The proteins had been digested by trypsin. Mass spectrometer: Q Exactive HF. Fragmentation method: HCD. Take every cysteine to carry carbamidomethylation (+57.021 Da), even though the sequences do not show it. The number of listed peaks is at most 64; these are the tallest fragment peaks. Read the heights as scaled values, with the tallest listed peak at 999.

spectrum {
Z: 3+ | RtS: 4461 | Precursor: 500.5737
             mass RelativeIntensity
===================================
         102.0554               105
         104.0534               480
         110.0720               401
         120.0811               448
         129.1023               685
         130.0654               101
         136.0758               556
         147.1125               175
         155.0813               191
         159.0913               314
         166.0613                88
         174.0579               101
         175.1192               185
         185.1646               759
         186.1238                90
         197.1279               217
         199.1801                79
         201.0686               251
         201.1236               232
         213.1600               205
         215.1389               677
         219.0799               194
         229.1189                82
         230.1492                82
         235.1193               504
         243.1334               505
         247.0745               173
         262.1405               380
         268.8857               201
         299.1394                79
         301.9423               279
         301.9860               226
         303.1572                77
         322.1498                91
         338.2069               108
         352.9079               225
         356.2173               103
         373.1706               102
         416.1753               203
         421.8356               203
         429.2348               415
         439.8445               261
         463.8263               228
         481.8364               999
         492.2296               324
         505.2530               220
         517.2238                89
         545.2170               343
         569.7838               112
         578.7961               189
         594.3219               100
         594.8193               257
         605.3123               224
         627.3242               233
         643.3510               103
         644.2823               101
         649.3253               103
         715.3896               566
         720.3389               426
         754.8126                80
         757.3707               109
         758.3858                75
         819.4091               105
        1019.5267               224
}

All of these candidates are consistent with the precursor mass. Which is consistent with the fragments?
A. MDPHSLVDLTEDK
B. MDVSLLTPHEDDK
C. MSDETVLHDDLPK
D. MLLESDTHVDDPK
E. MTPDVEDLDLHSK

A
b and y ions that find a matching peak: 11 for A, 4 for B, 2 for C, 1 for D and 1 for E.

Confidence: confident, 99%
Ion assignments: y1 (147.1125) | y2 (262.1405) | y4 (492.2296) | y5 (605.3123) | y5++ (303.1572) | y6 (720.3389) | y7 (819.4091) | y9 (1019.5267) | y10++ (578.7961) | y11++ (627.3242) | b2 (247.0745) | y1-H2O (129.1023) | y3-H2O (373.1706) | y10-H2O++ (569.7838) | a2 (219.0799) | int PHS (322.1498) | int VDLT (429.2348) | int PHSLVD (649.3253) | imm. E (102.0554) | imm. M (104.0534) | imm. H (110.0720)